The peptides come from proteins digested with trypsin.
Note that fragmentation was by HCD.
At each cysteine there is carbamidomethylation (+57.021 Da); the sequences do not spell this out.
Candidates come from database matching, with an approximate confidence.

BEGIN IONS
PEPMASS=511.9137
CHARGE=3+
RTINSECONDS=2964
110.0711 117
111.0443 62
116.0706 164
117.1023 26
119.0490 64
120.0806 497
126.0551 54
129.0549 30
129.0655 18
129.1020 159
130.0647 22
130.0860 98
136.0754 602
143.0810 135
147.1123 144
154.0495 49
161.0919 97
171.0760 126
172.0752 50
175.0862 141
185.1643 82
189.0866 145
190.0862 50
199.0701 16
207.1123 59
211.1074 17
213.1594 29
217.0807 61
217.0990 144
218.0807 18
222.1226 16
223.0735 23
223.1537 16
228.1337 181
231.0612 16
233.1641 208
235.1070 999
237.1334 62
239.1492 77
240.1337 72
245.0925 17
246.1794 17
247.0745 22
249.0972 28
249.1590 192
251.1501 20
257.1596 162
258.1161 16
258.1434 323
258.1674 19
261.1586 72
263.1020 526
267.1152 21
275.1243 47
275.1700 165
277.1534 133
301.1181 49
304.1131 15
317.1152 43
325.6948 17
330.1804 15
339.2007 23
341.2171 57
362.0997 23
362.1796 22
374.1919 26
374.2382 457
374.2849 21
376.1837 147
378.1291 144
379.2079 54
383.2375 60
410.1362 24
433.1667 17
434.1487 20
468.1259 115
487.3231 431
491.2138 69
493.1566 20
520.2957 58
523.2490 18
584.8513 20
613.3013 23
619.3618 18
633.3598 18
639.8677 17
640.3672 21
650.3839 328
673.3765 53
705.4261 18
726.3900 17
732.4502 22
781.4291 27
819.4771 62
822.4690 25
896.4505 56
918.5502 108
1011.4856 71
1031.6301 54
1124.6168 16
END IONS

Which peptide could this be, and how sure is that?
DFIFDDMYIVQK (almost certain)

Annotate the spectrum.
y1 147.1123, y2 275.1700, y3 374.2382, y4 487.3231, y5 650.3839, y5²⁺ 325.6948, y6 781.4291, y7 896.4505, y8 1011.4856, b2 263.1020, b3 376.1837, b4 523.2490, y1-H2O 129.1020, y1-NH3 130.0860, y2-H2O 257.1596, y2-NH3 258.1434, y5-NH3 633.3598, b2-H2O 245.0925, a2 235.1070, internal-IV-CO 185.1643, internal-IV 213.1594, internal-VQ 228.1337, internal-DD 231.0612, internal-FI-CO 233.1641, internal-DM 247.0745, internal-YI-CO 249.1590, internal-FI 261.1586, internal-YI 277.1534, internal-IVQ 341.2171, internal-DDM 362.0997, internal-FDD 378.1291, internal-DMY 410.1362, internal-IFDD 491.2138, imm(F) 120.0806, imm(Y) 136.0754